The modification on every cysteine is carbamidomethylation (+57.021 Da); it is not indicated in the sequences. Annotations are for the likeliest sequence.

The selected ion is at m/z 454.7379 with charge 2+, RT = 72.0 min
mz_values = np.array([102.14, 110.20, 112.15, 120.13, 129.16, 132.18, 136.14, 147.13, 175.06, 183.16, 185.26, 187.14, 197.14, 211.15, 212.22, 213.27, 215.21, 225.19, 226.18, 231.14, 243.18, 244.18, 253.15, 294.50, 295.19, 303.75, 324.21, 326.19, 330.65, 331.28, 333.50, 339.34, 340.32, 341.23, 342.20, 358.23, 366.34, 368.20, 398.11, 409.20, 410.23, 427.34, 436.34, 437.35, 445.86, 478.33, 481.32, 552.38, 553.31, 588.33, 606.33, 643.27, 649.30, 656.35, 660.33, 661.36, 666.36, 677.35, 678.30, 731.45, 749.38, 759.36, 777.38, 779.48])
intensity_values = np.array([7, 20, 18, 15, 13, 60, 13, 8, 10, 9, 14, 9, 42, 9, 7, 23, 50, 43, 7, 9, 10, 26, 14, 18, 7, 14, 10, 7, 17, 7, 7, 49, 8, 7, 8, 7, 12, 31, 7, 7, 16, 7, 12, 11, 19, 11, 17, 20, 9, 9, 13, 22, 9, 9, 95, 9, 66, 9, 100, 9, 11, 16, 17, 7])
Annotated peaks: y1 (132.18) | y2 (231.14) | y3 (368.20) | y4 (481.32) | y5 (552.38) | y6 (666.36) | y7 (779.48) | b2 (243.18) | b6 (678.30) | b7 (777.38) | y2-H2O (213.27) | y6-NH3 (649.30) | b2-H2O (225.19) | b4-H2O (410.23) | b6-H2O (660.33) | b7-H2O (759.36) | a1 (102.14) | a2 (215.21) | a7 (749.38) | parent-H2O++ (445.86) | y5 iso1 (553.31) | b6-H2O iso1 (661.36)
Proposed sequence: ELNAIDVL, carrying a sodium ion in place of a proton (+21.982 Da) at an undetermined site, probability 90%
Neutral mass: 907.461 Da

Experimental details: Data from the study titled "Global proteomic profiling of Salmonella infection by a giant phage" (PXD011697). Sample details: organism: Salmonella enterica serovar Typhimurium; material: cells; medium: M9CA medium with glucose. Proteolysis: trypsin. For these measurements the instrument was Orbitrap Fusion Lumos. The fragment scans are low resolution (about ±0.5 m/z).